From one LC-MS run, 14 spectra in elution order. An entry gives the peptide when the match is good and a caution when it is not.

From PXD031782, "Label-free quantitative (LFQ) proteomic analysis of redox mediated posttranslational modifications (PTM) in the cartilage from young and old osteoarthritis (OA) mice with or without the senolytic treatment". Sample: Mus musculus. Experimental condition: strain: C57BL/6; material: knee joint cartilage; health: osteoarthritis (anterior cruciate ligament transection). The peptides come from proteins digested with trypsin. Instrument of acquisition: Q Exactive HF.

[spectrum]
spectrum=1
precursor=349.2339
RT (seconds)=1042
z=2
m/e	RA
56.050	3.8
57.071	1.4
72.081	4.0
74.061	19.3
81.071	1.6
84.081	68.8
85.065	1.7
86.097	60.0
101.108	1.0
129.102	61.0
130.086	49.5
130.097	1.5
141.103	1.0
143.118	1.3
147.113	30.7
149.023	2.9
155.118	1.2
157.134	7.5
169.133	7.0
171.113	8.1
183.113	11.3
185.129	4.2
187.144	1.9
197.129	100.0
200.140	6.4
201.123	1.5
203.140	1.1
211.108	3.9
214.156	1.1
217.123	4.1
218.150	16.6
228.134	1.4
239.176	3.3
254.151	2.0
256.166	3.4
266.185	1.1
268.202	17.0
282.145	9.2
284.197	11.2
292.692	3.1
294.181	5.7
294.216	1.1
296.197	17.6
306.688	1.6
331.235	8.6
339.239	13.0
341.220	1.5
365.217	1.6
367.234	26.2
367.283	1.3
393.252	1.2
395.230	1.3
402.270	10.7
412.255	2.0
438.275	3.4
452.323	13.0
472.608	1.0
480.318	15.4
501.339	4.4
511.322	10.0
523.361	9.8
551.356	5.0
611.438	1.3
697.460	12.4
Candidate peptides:
- VPVAALK (60%)
Peak identities: imm. V at 72.081; imm. K-NH3 at 84.081; imm. L/I at 86.097; imm. K at 101.108; y1-H2O at 129.102; y1-NH3 at 130.086; internal-VA-CO at 143.118; y1 at 147.113; internal-AL-CO at 157.134; a2 at 169.133; internal-VA at 171.113; internal-AL at 185.129; b2 at 197.129; internal-AAL at 256.166; a3 at 268.202; b3 at 296.197; y3 at 331.235; a4 at 339.239; b4 at 367.234; y4 at 402.270; b5 at 438.275; y5 at 501.339; a6 at 523.361; b6 at 551.356; p at 697.460

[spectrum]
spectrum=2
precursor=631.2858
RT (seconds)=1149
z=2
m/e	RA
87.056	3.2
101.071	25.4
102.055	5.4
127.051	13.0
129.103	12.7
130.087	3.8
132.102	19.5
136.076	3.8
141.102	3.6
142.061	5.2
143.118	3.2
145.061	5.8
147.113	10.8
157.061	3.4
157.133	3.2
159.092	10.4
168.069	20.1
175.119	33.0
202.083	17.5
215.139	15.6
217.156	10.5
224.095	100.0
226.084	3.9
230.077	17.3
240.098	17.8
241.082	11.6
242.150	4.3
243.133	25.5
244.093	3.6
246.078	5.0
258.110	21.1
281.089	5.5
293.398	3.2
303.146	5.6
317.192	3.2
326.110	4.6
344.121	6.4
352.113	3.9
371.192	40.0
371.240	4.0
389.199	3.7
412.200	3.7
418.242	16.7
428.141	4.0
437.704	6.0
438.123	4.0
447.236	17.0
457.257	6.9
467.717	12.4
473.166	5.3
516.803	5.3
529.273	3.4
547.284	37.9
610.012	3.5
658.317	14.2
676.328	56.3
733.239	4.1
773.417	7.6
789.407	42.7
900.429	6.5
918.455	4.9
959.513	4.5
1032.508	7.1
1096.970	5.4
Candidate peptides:
- (cam)-DGNELEETAAR (65%)
Peak identities: imm. N at 87.056; imm. E at 102.055; a1 at 145.061; y1 at 175.119; a2 at 202.083; b2 at 230.077; y3 at 317.192; b3-H2O at 326.110; b3 at 344.121; y4 at 418.242; b4 at 473.166; y5-H2O at 529.273; y5 at 547.284; y6-H2O at 658.317; y6 at 676.328; y7 at 789.407; y8 at 918.455; y9 at 1032.508

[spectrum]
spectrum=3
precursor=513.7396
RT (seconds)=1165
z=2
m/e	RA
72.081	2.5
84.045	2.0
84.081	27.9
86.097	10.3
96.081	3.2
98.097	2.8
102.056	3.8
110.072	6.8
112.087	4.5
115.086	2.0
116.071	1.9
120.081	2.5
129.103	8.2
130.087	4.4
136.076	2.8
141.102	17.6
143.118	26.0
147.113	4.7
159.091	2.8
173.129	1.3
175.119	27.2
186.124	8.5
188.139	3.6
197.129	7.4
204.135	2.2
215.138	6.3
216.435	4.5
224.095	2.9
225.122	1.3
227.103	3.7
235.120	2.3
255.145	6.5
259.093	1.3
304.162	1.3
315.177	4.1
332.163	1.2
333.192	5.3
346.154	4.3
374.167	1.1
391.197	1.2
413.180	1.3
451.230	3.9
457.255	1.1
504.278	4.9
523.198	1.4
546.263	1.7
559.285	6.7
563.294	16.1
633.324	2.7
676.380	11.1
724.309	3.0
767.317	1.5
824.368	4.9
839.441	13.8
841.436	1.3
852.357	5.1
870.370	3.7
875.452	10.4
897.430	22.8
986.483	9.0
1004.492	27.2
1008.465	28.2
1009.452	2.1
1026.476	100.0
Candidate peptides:
- ELEEISER, carrying a sodium ion in place of a proton (+21.982 Da) at an undetermined site (45%)
- ELEELSER and a sodium ion in place of a proton (+21.982 Da), position not fixed by the fragments (45%)
The I/L forms fit the peaks equally well.
Peak identities for the first candidate: imm. E-H2O at 84.045; imm. L/I at 86.097; a1 at 102.056; imm. R-NH3 at 112.087; y1 at 175.119; a2 at 215.138; b2-H2O at 225.122; y2 at 304.162; y3-NH3 at 374.167; y3 at 391.197; y4 at 504.278; b4 at 523.198; y5 at 633.324; y6-NH3 at 767.317; a7 at 824.368; b7 at 852.357; y7 at 897.430; p at 1026.476

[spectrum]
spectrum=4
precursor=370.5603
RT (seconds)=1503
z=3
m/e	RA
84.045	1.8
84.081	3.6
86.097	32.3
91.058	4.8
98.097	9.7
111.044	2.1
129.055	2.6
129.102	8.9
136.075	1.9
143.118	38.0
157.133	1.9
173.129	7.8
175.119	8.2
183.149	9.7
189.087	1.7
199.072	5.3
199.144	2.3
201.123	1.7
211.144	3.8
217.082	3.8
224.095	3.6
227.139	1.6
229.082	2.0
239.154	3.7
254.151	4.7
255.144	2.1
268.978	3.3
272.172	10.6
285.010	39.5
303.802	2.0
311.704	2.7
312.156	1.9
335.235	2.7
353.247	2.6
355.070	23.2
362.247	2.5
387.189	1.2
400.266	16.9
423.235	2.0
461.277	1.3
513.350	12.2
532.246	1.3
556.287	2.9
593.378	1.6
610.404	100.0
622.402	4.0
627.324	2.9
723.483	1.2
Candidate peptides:
- (cam)-IESLPIKPR (70%)
Peak identities: imm. E-H2O at 84.045; imm. K-NH3 at 84.081; imm. L/I at 86.097; a1 at 143.118; internal-SL-CO at 173.129; y1 at 175.119; internal-LP-CO at 183.149; internal-ES-CO at 189.087; internal-ES-H2O at 199.072; internal-SL at 201.123; internal-LP at 211.144; internal-ES at 217.082; y2-NH3 at 255.144; y2 at 272.172; y6++ at 362.247; b3 at 387.189; y3 at 400.266; y8-H2O++ at 461.277; y4 at 513.350; y5-NH3 at 593.378; y5 at 610.404; y6 at 723.483

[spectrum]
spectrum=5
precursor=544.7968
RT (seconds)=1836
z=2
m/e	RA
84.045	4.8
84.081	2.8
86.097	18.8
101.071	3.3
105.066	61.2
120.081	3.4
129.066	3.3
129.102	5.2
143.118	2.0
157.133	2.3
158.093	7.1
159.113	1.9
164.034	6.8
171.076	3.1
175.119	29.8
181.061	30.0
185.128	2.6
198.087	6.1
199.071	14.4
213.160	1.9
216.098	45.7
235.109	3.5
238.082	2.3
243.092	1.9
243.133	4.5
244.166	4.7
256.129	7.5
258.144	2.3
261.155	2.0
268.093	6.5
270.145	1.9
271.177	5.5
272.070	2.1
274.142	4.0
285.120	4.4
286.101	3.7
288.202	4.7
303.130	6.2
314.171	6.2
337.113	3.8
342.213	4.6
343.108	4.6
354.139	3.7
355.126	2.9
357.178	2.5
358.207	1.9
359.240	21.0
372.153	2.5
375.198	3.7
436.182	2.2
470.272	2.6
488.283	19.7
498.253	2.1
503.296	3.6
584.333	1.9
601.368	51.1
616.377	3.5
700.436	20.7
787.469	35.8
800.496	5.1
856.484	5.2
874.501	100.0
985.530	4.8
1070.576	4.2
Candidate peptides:
- QC(cam)ALIQSIR (75%)
Peak identities: imm. Q-NH3 at 84.045; imm. L/I at 86.097; a1 at 101.071; y1-NH3 at 158.093; y1 at 175.119; y2-NH3 at 271.177; b2-NH3 at 272.070; y2 at 288.202; b3-NH3 at 343.108; y3-NH3 at 358.207; y4 at 503.296; y5 at 616.377; y7 at 800.496

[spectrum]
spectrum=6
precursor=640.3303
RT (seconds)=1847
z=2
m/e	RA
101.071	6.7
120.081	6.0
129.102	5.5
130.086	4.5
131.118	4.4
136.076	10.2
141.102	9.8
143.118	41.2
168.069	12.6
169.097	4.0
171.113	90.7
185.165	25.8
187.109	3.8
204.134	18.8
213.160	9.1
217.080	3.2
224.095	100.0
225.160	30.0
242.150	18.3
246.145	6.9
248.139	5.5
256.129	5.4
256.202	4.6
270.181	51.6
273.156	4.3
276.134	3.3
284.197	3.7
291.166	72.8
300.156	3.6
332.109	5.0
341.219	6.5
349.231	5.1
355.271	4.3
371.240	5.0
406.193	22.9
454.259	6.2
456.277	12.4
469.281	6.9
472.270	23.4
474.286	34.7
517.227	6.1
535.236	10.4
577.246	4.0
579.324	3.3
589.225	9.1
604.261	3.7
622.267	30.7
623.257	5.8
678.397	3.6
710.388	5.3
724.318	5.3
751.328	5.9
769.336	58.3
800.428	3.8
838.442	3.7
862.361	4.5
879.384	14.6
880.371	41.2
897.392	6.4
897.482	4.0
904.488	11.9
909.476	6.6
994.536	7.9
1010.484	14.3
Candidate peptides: unknown

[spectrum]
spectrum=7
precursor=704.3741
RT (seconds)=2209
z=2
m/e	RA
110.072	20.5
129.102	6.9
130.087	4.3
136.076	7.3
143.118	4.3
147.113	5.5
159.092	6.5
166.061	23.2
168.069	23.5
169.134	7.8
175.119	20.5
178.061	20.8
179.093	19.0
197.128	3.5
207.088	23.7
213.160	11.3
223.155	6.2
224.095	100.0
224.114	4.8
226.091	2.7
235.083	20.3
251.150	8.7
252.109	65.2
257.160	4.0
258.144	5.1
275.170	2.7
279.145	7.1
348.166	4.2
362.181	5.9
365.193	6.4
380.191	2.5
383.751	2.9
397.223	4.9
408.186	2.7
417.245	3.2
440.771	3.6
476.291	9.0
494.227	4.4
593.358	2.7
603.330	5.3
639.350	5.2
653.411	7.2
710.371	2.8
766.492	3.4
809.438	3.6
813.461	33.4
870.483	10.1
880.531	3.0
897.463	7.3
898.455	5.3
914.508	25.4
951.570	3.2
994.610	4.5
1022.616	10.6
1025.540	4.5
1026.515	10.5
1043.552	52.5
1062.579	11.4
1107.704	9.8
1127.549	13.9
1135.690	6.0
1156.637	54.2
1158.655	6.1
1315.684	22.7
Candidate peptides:
- GH(cam)LETPIWIER (55%)
- (cam)-GHLETPIWIER (15%)
Too few site-determining ions to place the modification firmly.
Peak identities for the first candidate: imm. H at 110.072; imm. W at 159.092; y1 at 175.119; a2 at 224.114; b2 at 252.109; b3 at 365.193; internal-PIW at 397.223; y3 at 417.245; y4 at 603.330; internal-PIWIE at 639.350; y6 at 813.461; y7 at 914.508; y8-H2O at 1025.540; y8 at 1043.552; y9 at 1156.637

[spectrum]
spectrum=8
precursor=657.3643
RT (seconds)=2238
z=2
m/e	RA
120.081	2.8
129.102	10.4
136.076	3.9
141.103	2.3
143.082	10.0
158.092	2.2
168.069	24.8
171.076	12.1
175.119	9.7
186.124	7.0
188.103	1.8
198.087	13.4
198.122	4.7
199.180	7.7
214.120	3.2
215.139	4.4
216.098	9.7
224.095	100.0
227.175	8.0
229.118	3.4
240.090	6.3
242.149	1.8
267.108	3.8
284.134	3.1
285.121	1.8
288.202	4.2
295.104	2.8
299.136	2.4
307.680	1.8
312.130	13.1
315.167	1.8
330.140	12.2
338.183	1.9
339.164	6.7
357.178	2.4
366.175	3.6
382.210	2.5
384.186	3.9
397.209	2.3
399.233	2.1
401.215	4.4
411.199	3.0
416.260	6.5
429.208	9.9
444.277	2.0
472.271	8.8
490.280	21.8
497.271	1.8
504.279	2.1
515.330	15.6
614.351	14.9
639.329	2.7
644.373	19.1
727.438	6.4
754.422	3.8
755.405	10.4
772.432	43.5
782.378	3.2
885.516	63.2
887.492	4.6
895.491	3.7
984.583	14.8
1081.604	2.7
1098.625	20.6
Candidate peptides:
- (cam)-GTNVLQEVQLR (65%)
Peak identities: y1-NH3 at 158.092; y1 at 175.119; internal-NV-CO at 186.124; a2 at 188.103; b2-H2O at 198.087; internal-NV at 214.120; b2 at 216.098; internal-EV at 229.118; internal-LQ at 242.149; y2 at 288.202; b3-H2O at 312.130; internal-TNV at 315.167; b3 at 330.140; internal-QEV-H2O at 339.164; internal-QEV at 357.178; y3-NH3 at 399.233; a4 at 401.215; b4-H2O at 411.199; y3 at 416.260; b4 at 429.208; y4 at 515.330; y5 at 644.373; y6-H2O at 754.422; y6-NH3 at 755.405; y6 at 772.432; y7 at 885.516; y8 at 984.583; y9-NH3 at 1081.604; y9 at 1098.625

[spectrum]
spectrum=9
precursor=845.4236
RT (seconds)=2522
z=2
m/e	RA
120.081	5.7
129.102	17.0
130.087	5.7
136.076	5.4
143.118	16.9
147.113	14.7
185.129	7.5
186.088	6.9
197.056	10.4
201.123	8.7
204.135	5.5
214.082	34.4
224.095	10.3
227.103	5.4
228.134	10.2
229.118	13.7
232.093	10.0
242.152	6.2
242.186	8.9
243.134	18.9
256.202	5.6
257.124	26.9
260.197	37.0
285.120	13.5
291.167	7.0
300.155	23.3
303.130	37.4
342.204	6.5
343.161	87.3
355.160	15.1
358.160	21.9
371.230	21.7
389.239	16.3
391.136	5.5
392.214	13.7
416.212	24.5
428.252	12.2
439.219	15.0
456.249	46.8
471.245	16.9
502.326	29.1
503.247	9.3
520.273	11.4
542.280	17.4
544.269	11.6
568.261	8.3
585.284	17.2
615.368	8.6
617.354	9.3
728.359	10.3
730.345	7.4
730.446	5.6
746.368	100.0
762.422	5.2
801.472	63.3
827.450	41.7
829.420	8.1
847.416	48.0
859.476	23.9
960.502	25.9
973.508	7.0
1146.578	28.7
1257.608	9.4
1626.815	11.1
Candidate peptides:
- (cam)-SSALQWLTPEQTSGK (75%)
Peak identities: y1-H2O at 129.102; y1-NH3 at 130.087; y1 at 147.113; y2 at 204.135; b2-H2O at 214.082; b2 at 232.093; b3-H2O at 285.120; y3 at 291.167; b3 at 303.130; internal-PEQ at 355.160; y4 at 392.214; b4 at 416.212; y5-NH3 at 503.247; y5 at 520.273; b5 at 544.269; y7-H2O at 728.359; b6 at 730.345; y7 at 746.368; y8 at 847.416; y9 at 960.502; y10 at 1146.578; y11-NH3 at 1257.608

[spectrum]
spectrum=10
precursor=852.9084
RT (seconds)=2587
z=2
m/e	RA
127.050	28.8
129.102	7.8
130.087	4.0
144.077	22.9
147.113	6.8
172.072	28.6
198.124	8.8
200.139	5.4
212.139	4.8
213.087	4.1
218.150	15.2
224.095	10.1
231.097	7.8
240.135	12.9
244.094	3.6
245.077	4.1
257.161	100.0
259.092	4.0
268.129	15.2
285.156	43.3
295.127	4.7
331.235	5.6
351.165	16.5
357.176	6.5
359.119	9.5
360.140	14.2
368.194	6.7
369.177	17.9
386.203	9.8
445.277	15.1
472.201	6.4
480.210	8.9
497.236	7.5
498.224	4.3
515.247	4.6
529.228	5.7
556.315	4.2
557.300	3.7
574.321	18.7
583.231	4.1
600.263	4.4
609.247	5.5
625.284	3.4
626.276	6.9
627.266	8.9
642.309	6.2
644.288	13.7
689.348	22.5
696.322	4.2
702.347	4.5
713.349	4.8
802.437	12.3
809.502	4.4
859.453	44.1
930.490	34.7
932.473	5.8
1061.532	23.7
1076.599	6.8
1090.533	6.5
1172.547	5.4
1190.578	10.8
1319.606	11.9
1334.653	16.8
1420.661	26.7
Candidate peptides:
- (cam)-NLTEEMAGLDENIAK (80%)
Peak identities: y1-H2O at 129.102; y1-NH3 at 130.087; a1 at 144.077; y1 at 147.113; b1 at 172.072; y2-H2O at 200.139; internal-TE-H2O at 213.087; y2 at 218.150; internal-TE at 231.097; internal-EN at 244.094; internal-DE at 245.077; a2 at 257.161; internal-EE at 259.092; b2-NH3 at 268.129; b2 at 285.156; y3 at 331.235; internal-ENI at 357.176; internal-DEN at 359.119; internal-TEE at 360.140; b3-H2O at 368.194; b3-NH3 at 369.177; b3 at 386.203; y4 at 445.277; internal-LDEN at 472.201; b4-H2O at 497.236; b4-NH3 at 498.224; b4 at 515.247; y5 at 574.321; b5-H2O at 626.276; b5-NH3 at 627.266; b5 at 644.288; y6 at 689.348; y7 at 802.437; y8 at 859.453; y9 at 930.490; y10 at 1061.532; y11 at 1190.578; y12 at 1319.606; y13 at 1420.661

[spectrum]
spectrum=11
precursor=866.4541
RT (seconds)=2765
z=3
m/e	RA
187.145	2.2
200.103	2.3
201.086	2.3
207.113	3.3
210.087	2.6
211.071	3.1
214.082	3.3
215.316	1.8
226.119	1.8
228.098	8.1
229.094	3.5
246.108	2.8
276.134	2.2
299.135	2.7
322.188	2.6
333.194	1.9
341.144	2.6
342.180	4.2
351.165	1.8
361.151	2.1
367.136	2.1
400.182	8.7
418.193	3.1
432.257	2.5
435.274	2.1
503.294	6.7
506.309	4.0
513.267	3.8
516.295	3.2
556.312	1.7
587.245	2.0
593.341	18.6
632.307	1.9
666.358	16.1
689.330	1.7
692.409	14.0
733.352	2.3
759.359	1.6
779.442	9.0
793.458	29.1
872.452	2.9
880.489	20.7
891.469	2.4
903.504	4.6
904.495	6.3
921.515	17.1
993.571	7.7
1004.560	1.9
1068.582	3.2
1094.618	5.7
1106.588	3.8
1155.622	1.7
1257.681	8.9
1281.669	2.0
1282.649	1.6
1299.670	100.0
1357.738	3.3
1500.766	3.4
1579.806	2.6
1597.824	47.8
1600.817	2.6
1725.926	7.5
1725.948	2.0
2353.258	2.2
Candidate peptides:
- (cam)-STATINNIKPGADYTITLYAVTGR (75%)
Peak identities: internal-PGA at 226.119; b2-H2O at 228.098; b2 at 246.108; b3-H2O at 299.135; y3 at 333.194; internal-PGAD at 341.144; internal-INN at 342.180; b4-H2O at 400.182; b4 at 418.193; y4 at 432.257; y5 at 503.294; b5-H2O at 513.267; y6 at 666.358; b7 at 759.359; y7 at 779.442; b8 at 872.452; y8 at 880.489; y9 at 993.571; y10 at 1094.618; y11 at 1257.681; y14 at 1500.766; y15-H2O at 1579.806; y15 at 1597.824; y16 at 1725.926

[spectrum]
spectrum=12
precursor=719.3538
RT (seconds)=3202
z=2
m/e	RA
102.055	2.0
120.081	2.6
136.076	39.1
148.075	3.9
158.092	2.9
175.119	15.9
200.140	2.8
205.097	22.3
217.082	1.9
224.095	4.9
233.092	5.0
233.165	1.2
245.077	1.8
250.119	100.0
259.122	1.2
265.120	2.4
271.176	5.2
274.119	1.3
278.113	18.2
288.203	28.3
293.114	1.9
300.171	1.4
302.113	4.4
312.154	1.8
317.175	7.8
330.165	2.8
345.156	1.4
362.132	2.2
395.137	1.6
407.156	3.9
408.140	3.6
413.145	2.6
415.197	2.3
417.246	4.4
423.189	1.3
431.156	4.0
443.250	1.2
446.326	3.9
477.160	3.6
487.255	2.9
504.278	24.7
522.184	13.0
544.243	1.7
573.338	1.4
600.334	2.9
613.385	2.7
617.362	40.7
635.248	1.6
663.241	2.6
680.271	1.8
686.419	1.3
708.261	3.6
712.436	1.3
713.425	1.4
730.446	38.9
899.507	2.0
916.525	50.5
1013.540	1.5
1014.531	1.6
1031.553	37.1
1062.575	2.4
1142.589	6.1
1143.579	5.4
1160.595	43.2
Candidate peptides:
- (cam)-GYEDWLLSEIR (70%)
Peak identities: imm. E at 102.055; imm. Y at 136.076; y1-NH3 at 158.092; y1 at 175.119; internal-SE at 217.082; internal-ED at 245.077; a2 at 250.119; internal-YE-CO at 265.120; y2-NH3 at 271.176; internal-DW-CO at 274.119; b2 at 278.113; y2 at 288.203; internal-YE at 293.114; internal-WL at 300.171; internal-DW at 302.113; internal-LSE-H2O at 312.154; internal-LSE at 330.165; b3 at 407.156; internal-YED at 408.140; internal-EDW-H2O at 413.145; internal-DWL at 415.197; y3 at 417.246; internal-EDW at 431.156; internal-LLSE at 443.250; y4-NH3 at 487.255; y4 at 504.278; b4 at 522.184; internal-EDWL at 544.243; y5-NH3 at 600.334; y5 at 617.362; a5 at 680.271; b5 at 708.261; y6-H2O at 712.436; y6-NH3 at 713.425; y6 at 730.446; y7-NH3 at 899.507; y7 at 916.525; y8-H2O at 1013.540; y8-NH3 at 1014.531; y8 at 1031.553; y9-H2O at 1142.589; y9-NH3 at 1143.579; y9 at 1160.595

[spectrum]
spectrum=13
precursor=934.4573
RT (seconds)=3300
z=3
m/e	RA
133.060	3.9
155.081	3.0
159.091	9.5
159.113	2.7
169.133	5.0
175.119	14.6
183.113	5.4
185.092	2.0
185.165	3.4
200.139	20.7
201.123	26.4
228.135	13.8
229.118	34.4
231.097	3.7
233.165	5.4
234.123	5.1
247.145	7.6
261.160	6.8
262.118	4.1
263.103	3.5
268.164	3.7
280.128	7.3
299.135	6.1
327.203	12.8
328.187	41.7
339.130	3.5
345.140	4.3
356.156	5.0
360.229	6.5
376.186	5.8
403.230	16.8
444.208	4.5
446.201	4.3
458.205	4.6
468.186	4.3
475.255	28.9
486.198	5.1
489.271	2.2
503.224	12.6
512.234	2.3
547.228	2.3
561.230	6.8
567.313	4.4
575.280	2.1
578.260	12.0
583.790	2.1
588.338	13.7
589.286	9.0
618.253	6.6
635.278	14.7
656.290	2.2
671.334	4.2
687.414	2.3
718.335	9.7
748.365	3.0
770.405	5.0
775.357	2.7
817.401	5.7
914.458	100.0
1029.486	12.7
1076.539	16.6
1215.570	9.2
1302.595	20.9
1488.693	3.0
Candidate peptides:
- NLVTNQVTENTATISWDPVQ(deam)ADIDR (90%)
Mods: deamidation on Q20
Monoisotopic mass: 2800.3515 Da
Matched intensity: 52%
Cleavages seen: 10 of 24
Protein: Tenascin-N (Tnn, Q80Z71)
Taxon: Mus musculus
Peak identities: imm. W at 159.091; y1 at 175.119; internal-VT-H2O at 183.113; a2 at 200.139; internal-VT at 201.123; b2 at 228.135; internal-VQ(deam) at 229.118; internal-TE at 231.097; b3 at 327.203; internal-TEN at 345.140; y3 at 403.230; internal-VTEN at 444.208; internal-SWDP at 486.198; internal-PVQ(deam)AD at 512.234; y6 at 718.335; y7 at 817.401; y8 at 914.458; y9 at 1029.486; y10 at 1215.570; y11 at 1302.595

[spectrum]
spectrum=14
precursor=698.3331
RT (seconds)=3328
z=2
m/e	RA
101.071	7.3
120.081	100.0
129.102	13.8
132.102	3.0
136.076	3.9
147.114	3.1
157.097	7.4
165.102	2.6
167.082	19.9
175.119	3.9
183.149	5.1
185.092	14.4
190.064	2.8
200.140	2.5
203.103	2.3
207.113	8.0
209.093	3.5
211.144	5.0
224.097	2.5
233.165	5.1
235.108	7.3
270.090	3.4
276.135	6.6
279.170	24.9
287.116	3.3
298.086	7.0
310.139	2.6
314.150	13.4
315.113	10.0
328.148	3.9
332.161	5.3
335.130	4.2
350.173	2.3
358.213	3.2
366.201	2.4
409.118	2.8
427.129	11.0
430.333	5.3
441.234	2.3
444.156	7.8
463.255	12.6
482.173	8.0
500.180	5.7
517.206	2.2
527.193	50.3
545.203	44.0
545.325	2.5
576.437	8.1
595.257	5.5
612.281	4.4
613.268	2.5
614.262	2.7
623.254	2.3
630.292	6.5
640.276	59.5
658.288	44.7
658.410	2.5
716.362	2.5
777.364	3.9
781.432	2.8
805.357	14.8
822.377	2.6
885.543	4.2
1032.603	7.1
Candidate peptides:
- (cam)-C(cam)PETLFQPSFI (75%)
Peak identities: imm. Q at 101.071; imm. F at 120.081; y1 at 132.102; internal-PS-CO at 157.097; internal-PS-H2O at 167.082; internal-PS at 185.092; a1 at 190.064; internal-SF-CO at 207.113; internal-SF at 235.108; internal-FQ at 276.135; y2 at 279.170; a2 at 287.116; internal-PET-H2O at 310.139; internal-PSF-H2O at 314.150; b2 at 315.113; internal-PET at 328.148; internal-PSF at 332.161; y3 at 366.201; internal-PETL at 441.234; b3 at 444.156; y4 at 463.255; a4 at 517.206; b4-H2O at 527.193; b4 at 545.203; a5 at 630.292; b5-H2O at 640.276; b5 at 658.288; internal-PETLFQ at 716.362; a6 at 777.364; b6 at 805.357